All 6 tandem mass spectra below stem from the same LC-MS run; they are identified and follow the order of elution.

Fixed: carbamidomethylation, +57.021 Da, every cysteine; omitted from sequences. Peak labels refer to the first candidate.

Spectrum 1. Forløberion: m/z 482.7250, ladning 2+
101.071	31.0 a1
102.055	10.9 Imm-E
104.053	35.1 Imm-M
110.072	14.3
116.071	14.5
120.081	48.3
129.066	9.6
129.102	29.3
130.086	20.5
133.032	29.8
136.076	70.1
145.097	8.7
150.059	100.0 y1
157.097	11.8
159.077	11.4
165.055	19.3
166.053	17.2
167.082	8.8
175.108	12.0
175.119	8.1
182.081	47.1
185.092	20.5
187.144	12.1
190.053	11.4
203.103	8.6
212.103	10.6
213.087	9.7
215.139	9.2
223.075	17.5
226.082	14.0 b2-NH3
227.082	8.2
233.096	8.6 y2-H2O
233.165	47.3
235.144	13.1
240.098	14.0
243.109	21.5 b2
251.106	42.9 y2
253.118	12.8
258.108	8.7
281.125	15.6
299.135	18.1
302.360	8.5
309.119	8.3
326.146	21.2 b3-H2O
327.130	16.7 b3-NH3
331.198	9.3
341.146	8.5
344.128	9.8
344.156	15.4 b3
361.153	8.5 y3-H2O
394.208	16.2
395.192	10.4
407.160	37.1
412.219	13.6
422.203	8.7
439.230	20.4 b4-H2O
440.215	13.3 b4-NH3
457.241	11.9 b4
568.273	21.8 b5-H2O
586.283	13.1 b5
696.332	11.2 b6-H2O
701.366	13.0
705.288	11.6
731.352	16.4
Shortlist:
#1 QNTIEQTM (prob. 99%)
Calculated mass: 963.4331 Da
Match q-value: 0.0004
From protein: Protein translocase subunit SecD (secD, A0A128WSD9)
Precursor neutral mass: 963.435 Da
Order taken from the database: Q1-N2

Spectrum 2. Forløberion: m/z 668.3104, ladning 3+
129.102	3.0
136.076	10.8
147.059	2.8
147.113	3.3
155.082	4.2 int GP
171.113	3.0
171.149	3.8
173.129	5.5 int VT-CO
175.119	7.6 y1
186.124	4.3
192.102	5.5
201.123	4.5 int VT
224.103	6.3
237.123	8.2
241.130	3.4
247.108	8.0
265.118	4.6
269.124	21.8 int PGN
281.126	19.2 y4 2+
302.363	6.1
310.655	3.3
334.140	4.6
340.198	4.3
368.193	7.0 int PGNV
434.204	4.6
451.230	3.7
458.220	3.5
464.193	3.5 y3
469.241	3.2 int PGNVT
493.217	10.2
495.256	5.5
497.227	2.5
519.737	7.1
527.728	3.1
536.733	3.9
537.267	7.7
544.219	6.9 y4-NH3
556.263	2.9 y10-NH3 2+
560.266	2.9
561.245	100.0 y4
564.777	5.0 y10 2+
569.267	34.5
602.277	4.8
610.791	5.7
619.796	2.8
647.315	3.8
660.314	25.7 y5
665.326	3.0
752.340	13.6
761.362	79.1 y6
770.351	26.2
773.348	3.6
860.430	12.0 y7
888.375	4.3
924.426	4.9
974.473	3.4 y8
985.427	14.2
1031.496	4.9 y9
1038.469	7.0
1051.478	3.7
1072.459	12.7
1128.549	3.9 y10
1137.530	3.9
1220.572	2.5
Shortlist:
#1 AGTMGPVCTPGNVTVPCER (prob. 99%)
Calculated mass: 2001.9071 Da
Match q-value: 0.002
Precursor neutral mass: 2001.909 Da
Order taken from the database: A1-T9, C17-E18

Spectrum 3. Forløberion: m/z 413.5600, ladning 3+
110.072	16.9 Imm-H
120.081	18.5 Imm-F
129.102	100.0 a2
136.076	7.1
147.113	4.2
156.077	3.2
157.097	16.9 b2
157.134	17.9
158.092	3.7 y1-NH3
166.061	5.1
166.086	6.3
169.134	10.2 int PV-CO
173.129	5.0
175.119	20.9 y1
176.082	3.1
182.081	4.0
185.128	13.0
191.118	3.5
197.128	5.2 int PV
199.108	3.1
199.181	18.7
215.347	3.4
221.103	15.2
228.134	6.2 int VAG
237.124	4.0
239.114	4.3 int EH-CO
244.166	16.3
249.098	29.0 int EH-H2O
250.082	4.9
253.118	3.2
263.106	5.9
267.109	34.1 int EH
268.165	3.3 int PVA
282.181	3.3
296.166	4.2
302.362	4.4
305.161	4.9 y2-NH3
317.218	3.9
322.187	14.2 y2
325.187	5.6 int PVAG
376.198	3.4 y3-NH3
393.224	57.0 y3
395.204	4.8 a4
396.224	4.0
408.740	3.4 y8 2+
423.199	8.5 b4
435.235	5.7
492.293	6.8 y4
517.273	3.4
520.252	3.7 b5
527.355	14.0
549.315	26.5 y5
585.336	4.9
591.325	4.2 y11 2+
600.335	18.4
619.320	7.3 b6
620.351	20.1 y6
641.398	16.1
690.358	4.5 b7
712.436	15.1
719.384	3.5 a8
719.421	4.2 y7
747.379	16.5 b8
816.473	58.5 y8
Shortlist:
#1 GVEHPVAGVAFR (prob. 99%)
Calculated mass: 1237.6568 Da
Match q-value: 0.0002
Precursor neutral mass: 1237.658 Da
Order taken from the database: E3-H4

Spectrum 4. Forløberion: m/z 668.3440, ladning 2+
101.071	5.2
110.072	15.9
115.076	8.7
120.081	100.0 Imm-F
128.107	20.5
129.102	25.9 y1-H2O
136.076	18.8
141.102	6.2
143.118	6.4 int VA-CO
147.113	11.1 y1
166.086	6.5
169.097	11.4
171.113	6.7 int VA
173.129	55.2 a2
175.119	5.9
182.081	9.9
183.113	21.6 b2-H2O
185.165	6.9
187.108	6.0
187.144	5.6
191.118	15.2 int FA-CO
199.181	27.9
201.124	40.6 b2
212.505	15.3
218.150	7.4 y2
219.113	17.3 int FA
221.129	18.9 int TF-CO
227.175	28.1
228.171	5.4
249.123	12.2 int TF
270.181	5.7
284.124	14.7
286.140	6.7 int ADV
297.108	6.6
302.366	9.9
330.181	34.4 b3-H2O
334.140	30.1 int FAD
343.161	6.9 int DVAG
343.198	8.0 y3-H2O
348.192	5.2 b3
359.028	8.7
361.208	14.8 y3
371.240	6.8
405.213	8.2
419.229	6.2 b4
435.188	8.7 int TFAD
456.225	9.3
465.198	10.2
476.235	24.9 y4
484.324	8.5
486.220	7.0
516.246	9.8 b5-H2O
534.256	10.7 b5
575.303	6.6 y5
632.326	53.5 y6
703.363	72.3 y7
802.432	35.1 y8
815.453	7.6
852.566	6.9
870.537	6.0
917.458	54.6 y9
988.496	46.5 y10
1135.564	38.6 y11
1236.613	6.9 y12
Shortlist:
#1 VTFADVAGVDE[+14.0157]AK (prob. 90%)
Calculated mass: 1334.6718 Da
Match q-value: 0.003
From protein: ATP-dependent zinc metalloprotease FtsH (ftsH, A0AAN5T7W4)
Precursor neutral mass: 1334.673 Da
Order taken from the database: none

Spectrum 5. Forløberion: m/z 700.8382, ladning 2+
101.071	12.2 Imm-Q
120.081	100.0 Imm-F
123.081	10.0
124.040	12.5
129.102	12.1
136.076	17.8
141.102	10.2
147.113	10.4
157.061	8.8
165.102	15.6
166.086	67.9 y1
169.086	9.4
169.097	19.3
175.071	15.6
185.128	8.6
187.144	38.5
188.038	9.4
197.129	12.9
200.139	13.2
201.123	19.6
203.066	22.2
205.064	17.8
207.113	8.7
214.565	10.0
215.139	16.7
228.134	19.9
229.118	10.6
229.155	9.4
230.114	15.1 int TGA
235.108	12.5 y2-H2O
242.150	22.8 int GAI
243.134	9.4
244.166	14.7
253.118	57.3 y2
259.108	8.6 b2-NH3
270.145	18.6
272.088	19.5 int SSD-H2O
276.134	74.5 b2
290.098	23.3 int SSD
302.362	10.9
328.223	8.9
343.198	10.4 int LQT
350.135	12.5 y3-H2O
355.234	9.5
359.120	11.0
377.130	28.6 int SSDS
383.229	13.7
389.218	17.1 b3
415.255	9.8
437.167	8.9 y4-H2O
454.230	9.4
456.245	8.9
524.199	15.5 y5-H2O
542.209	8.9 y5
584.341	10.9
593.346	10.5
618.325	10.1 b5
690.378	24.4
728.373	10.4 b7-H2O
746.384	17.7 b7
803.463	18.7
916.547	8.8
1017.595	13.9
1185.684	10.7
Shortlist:
#1 FQLQTGAISSDSF (prob. 99%)
Calculated mass: 1399.6620 Da
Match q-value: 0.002
Precursor neutral mass: 1399.662 Da
Order taken from the database: F1-Q2, Q4-T5, G6-A7, S9-D11

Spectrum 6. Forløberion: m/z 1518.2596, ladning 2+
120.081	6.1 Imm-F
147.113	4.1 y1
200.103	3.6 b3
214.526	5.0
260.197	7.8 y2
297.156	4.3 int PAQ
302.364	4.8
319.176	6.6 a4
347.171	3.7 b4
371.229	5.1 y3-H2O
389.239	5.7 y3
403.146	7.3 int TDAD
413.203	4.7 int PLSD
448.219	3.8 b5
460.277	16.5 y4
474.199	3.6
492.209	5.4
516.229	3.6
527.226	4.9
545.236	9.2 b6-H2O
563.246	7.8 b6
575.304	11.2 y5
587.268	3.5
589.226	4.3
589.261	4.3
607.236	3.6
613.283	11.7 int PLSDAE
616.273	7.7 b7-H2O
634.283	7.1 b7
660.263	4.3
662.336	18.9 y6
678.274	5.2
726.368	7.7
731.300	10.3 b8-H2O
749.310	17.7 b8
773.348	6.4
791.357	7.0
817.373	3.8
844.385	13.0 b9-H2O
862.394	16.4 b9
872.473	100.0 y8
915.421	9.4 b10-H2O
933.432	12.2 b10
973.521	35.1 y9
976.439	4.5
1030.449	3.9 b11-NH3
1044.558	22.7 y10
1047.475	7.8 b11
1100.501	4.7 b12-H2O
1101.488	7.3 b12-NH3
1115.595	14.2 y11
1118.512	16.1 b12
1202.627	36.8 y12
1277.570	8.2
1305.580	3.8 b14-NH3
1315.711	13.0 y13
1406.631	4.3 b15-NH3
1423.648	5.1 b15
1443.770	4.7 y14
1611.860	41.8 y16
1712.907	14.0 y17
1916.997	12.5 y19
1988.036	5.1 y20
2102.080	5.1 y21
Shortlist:
#1 AAGFTDADLANAGFTPAQISAATPLSDAEIK selected as M+1 (prob. 99%)
Calculated mass: 3033.4931 Da
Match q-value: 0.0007
Precursor neutral mass: 3034.505 Da (M+1 peak)
Order taken from the database: A1-G3, G13-F14, P16-A17, P24-L25

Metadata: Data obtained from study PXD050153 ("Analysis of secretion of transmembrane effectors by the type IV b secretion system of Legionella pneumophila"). Sample from Legionella pneumophila. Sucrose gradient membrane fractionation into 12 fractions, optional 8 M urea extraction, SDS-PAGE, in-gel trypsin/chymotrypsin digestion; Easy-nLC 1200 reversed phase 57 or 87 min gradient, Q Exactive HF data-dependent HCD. Cleaved with trypsin. Peptides were fragmented with HCD.